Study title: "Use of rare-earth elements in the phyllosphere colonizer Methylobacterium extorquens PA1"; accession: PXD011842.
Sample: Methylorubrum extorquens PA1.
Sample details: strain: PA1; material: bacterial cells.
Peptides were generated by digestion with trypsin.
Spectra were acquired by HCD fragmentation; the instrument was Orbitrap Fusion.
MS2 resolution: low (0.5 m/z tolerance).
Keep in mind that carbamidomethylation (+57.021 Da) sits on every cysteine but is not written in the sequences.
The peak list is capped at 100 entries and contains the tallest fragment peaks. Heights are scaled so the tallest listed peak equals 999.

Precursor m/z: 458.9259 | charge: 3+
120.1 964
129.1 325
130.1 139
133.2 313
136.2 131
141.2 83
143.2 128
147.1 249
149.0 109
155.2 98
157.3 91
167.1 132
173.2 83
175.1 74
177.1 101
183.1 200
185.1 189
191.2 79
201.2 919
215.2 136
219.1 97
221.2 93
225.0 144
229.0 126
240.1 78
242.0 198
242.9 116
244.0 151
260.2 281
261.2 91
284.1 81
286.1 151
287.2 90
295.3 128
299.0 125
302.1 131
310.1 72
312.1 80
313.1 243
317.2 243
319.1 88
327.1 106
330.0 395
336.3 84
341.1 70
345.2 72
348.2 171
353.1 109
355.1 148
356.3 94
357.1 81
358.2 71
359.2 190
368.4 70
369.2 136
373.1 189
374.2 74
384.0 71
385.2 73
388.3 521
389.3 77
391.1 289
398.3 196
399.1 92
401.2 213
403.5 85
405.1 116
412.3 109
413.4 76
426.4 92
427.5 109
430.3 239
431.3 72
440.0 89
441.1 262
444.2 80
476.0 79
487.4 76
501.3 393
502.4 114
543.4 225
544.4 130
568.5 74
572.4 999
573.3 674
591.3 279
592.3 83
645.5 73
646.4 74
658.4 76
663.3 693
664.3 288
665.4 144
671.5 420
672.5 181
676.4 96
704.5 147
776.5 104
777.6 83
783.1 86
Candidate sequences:
* EAFAGDIVALAGLK (99%)
Formula: C63H103N15O19
Error: +0.3 ppm
Neutral mass: 1373.756 Da
Stretches of unproven order: E1-A2, A4-D6
Matched peaks:
Imm-F 120.1
y(1)-18 129.1
y(1) 147.1
b(2)-18 183.1
b(2) 201.2
y(2) 260.2
y(3) 317.2
y(7)^2+ 336.3
b(3) 348.2
y(4) 388.3
y(4) M+1 389.3
b(4)-18 401.2
y(5) 501.3
y(5) M+1 502.4
y(6) 572.4
b(6) 591.3
b(6) M+1 592.3
y(7) 671.5
y(7) M+1 672.5